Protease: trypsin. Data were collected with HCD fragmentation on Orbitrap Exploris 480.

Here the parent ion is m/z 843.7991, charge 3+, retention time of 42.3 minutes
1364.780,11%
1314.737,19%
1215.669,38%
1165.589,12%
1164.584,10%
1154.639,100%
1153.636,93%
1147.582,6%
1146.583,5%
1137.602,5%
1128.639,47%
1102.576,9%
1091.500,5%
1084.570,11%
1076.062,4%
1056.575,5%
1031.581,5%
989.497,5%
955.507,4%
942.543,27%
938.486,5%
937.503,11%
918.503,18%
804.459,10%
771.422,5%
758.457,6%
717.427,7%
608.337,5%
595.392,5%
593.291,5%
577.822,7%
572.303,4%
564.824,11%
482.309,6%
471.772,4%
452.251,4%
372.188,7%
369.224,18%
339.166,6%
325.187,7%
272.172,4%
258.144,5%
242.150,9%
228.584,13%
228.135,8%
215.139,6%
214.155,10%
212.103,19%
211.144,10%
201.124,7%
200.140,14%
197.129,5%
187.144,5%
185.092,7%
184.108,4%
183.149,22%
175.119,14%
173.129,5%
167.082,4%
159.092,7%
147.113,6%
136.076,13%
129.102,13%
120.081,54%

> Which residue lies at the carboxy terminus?
R, arginine.

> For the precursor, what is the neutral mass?
From (m/z − 1.00728) × 3 we get 2528.375 Da.

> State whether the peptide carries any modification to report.
None to report.

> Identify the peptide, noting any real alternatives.
- QITIIDSPSFIVSPLNSSSALALR (very high)

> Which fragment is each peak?
imm(F) 120.081, y1 175.119, a2 214.155, b2 242.150, b3-H2O 325.187, y11^2+ 564.824, y12^2+ 608.337, y7 717.427, b7 771.422, y8 804.459, y9 918.503, b9-H2O 937.503, b9-NH3 938.486, b9 955.507, y10 1031.581, b10-H2O 1084.570, b10 1102.576, y11 1128.639, b11 1215.669, b12 1314.737
Probably mixed in: FSTSGLSISGLNPLPNPSYLLPPR/3 at m/z 843.12, with y2 272.172, y3 369.224, y4 482.309, b6 593.291, y5 595.392, y6 758.457, y8 942.543, y10 1153.636, b12 1164.584